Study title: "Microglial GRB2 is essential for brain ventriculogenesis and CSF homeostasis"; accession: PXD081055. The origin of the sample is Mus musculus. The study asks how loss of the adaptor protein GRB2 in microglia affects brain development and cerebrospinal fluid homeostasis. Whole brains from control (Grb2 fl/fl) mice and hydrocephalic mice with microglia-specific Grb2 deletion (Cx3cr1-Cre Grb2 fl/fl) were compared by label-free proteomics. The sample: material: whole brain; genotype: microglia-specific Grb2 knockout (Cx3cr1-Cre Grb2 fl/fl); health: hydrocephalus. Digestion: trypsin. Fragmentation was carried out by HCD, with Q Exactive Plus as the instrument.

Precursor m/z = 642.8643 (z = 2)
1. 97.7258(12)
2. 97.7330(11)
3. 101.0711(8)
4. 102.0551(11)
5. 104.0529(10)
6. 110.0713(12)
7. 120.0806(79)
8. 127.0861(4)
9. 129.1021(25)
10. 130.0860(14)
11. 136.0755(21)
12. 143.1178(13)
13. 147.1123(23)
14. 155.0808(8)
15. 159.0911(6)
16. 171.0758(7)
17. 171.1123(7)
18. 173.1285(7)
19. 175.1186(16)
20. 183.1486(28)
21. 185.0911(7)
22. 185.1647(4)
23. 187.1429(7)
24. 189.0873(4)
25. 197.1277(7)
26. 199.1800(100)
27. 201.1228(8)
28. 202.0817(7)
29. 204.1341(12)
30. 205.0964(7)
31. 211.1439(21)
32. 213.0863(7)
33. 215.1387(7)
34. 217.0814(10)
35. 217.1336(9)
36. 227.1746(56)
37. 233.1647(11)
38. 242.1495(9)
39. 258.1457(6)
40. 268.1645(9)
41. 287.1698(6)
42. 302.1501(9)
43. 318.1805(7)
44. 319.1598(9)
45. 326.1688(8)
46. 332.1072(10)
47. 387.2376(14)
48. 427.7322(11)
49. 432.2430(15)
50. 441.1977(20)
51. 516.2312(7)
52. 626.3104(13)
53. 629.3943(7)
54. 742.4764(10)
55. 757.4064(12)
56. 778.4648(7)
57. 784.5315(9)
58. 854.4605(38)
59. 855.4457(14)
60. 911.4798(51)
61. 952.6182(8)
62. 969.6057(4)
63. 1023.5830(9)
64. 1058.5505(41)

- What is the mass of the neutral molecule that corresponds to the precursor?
  Neutral mass = 2 × (m/z − 1.00728) = 1283.714 Da.

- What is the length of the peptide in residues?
  Number of residues: 12.

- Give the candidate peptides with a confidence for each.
  LLFGPLPDLDGK, probability 0.99

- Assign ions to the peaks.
  199.1800 = a2, 120.0806 = Imm-F, 227.1746 = b2, 911.4798 = y9, 1058.5505 = y10, 854.4605 = y8, 183.1486 = internal PL-CO, 129.1021 = y1-H2O, 147.1123 = y1, 211.1439 = internal PL, 441.1977 = internal PDLD, 432.2430 = y4, 130.0860 = y1-NH3, 626.3104 = y6-H2O, 757.4064 = y7, 204.1341 = y2, 427.7322 = y8^2, 302.1501 = internal FGP, 268.1645 = internal GPL, 319.1598 = y3, 155.0808 = internal GP, 326.1688 = internal LPD, 213.0863 = internal PD, 205.0964 = internal FG, 185.0911 = internal PD-CO, 318.1805 = internal LFG, 127.0861 = internal GP-CO
Probably mixed in: TDDPLLQLLQK [z=2] - 217.0814 = b2, 332.1072 = b3, 629.3943 = y5, 742.4764 = y6, 952.6182 = y8